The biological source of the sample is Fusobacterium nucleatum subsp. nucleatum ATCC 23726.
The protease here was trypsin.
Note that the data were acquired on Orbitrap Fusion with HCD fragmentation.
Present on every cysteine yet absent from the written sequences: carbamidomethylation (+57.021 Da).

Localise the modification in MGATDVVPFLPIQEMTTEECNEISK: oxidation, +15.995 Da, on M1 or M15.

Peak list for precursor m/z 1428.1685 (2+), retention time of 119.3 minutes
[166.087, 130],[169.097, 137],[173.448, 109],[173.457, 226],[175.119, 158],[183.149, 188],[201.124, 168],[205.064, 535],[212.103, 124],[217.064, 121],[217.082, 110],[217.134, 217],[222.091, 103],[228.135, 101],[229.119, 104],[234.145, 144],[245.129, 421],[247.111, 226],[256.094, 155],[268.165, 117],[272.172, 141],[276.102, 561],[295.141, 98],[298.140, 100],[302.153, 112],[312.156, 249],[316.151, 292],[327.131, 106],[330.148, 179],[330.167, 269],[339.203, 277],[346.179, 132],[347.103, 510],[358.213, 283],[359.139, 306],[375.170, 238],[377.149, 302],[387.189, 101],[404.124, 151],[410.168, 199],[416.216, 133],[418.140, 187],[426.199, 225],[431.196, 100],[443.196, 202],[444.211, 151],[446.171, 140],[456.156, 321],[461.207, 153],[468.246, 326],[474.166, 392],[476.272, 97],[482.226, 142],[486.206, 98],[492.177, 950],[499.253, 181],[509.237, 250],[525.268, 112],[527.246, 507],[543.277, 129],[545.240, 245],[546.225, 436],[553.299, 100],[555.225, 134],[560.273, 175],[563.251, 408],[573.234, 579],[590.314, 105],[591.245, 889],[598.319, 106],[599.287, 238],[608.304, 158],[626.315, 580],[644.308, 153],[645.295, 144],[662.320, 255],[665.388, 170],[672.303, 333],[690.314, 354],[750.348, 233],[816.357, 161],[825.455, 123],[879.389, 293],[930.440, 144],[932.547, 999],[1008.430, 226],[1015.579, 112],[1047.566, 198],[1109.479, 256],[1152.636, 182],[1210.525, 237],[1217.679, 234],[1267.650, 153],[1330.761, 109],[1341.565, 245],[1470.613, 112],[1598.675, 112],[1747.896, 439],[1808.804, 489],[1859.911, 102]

The modified residue is M1: M[Oxidation]GATDVVPFLPIQEMTTEECNEISK. What is seen for b3 at 276.102, b5 at 492.177 and b6 at 591.245 fits M1 and does not fit M15.

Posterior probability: 99%
Ions assigned: 205.064 (b2), 212.103 (b3-CH4SO), 234.145 (y2), 276.102 (b3), 298.140 (int. TDV-H2O), 312.156 (int. EIS-H2O), 316.151 (int. TDV), 330.167 (int. EIS), 339.203 (int. PIQ), 358.213 (int. PFL), 359.139 (b4-H2O), 377.149 (b4), 387.189 (int. ATDV), 404.124 (int. ECN), 444.211 (int. NEIS), 468.246 (int. PIQE), 474.166 (b5-H2O), 476.272 (y4), 492.177 (b5), 527.246 (b6-CH4SO), 563.251 (a6), 573.234 (b6-H2O), 590.314 (y5), 591.245 (b6), 599.287 (int. PIQEM), 626.315 (b7-CH4SO), 662.320 (a7), 672.303 (b7-H2O), 690.314 (b7), 750.348 (y6), 879.389 (y7), 1008.430 (y8), 1109.479 (y9), 1210.525 (y10), 1341.565 (y11), 1470.613 (y12), 1598.675 (y13), 1808.804 (y15)